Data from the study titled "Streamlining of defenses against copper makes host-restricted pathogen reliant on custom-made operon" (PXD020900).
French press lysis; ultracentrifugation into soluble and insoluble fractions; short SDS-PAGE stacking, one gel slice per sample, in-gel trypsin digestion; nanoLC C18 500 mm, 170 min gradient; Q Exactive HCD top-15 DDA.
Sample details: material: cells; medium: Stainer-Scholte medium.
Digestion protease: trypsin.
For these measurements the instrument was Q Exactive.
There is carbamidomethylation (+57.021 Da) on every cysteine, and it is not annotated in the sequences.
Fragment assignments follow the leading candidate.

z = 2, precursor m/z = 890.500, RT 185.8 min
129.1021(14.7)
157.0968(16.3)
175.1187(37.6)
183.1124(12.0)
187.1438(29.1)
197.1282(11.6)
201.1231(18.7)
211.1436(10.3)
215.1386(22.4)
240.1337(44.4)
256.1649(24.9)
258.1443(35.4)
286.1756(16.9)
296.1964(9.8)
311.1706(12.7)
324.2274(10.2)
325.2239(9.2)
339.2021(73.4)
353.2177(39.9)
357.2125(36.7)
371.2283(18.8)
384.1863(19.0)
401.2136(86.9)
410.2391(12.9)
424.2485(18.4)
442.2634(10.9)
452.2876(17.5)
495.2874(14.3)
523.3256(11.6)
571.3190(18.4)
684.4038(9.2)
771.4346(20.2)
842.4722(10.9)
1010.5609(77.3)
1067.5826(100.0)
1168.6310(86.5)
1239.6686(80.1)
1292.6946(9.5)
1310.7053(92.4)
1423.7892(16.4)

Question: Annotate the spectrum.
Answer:
m/z 175.1187: y1
m/z 401.2136: y3
m/z 571.3190: y5
m/z 684.4038: y6
m/z 771.4346: y7
m/z 842.4722: y8
m/z 1010.5609: y10
m/z 1067.5826: y11
m/z 1168.6310: y12
m/z 1239.6686: y13
m/z 1310.7053: y14
m/z 1423.7892: y15
m/z 157.0968: b2
m/z 256.1649: b3
m/z 357.2125: b4
m/z 384.1863: y3-NH3
m/z 1292.6946: y14-H2O
m/z 339.2021: b4-H2O
m/z 452.2876: b5-H2O
m/z 523.3256: b6-H2O
m/z 129.1021: a2
m/z 183.1124: VT-H2O internal
m/z 187.1438: TI-CO internal
m/z 197.1282: TI-H2O internal
m/z 201.1231: VT internal
m/z 211.1436: IP internal
m/z 215.1386: TI internal
m/z 240.1337: PAA internal
m/z 258.1443: GVT internal
m/z 286.1756: TIA internal
m/z 371.2283: GVTI internal

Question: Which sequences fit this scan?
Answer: VGVTIAATGPAASLGIPER - 99%

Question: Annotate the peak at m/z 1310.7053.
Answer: The signal at m/z 1310.7053 corresponds to y14, namely the last 14 residues (AATGPAASLGIPER), charge 1+.

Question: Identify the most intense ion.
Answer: Identity of m/z 1067.5826: y11 - the last 11 residues (GPAASLGIPER), charge 1+.